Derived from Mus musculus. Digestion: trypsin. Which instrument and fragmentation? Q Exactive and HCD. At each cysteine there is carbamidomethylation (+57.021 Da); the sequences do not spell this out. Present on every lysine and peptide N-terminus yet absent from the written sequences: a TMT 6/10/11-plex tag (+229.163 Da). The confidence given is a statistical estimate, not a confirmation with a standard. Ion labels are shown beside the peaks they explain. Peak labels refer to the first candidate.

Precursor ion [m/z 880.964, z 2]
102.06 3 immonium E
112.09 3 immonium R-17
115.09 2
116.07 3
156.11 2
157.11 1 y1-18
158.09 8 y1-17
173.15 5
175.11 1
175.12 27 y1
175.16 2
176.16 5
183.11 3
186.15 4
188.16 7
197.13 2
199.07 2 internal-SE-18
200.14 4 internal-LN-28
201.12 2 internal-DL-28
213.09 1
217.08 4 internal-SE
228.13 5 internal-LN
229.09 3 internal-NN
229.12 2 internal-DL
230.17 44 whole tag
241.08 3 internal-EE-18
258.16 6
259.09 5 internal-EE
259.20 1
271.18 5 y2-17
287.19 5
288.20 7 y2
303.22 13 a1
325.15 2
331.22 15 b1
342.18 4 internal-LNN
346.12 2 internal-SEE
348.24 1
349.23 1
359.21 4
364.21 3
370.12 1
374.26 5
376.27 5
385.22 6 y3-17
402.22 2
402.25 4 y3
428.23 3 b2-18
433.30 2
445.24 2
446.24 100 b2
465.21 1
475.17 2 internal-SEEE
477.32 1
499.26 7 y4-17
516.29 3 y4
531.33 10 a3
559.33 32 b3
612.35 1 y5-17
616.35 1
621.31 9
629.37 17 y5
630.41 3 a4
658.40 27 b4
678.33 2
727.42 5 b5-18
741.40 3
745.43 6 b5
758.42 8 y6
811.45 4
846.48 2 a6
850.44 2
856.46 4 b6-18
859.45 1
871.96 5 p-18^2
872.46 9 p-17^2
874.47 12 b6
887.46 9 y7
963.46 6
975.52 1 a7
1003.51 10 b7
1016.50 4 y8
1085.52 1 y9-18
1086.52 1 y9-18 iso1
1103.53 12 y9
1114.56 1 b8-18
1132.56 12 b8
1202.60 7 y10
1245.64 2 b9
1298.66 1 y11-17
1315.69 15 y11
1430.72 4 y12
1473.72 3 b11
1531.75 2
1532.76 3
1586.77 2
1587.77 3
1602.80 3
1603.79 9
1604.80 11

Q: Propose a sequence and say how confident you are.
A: TDLVSEEELNNLR
Match confidence: 99%
Close rivals: -

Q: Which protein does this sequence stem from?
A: Zinc-regulated GTPase metalloprotein activator 1 (Zng1, Q8VEH6), residues 203 to 215.